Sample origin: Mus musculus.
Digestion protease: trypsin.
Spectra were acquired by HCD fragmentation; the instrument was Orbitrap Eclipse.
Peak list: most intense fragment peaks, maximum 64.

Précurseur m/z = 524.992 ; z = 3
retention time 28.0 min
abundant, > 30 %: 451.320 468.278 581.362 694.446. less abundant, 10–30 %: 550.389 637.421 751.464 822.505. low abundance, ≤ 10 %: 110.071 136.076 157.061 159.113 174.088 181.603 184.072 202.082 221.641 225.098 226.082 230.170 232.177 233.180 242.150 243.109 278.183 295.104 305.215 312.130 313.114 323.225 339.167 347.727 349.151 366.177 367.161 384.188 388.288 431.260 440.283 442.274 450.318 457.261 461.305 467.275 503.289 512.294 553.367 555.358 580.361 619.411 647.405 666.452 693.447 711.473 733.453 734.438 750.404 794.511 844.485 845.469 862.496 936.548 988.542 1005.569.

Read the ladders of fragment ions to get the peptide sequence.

Precursor m/z 524.992, charge 3+, neutral mass 1571.954 Da.

Series: y; read from: C-terminus; start: water plus a proton (19.018):
y1 451.320: +432.302 = K(+304.21)
y2 550.389: +99.069 = V
y3 637.421: +87.032 = S
y4 751.464: +114.043 = N
From: last y ion; to: whole peptide (MH+); difference: 821.50 = a gap that this step does not resolve

With a proton (1.007) as the starting point, the b ladder from the N-terminus reads:
b1 468.278: +467.271 = Y with the terminal +304.21
b2 581.362: +113.084 = L/I
b3 694.446: +113.084 = L/I
b4 822.505: +128.059 = Q
b5 936.548: +114.043 = N
Gap from the last b ion to MH+ - H2O: 618.40 = a gap that this step does not resolve

Record: peptide (+304.21)-YLLQNSVK(+304.21), matched; mass 1571.953 Da, calculated. These steps cannot tell L from I.

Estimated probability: 99%
Peak identities:
451.32 y(1)
550.39 y(2)
637.42 y(3)
751.46 y(4)
468.28 b(1)
581.36 b(2)
694.45 b(3)
822.51 b(4)
936.55 b(5)
619.41 y(3)-H2O
733.45 y(4)-H2O
734.44 y(4)-NH3
862.50 y(5)-NH3
431.26 y(5)-H2O²⁺
1005.57 b(6)-H2O
440.28 a(1)
553.37 a(2)
666.45 a(3)
794.51 a(4)
174.09 internal-NS-CO
184.07 internal-NS-H2O
202.08 internal-NS
242.15 internal-LQ
243.11 internal-QN
136.08 imm. Y
305.22 tag ion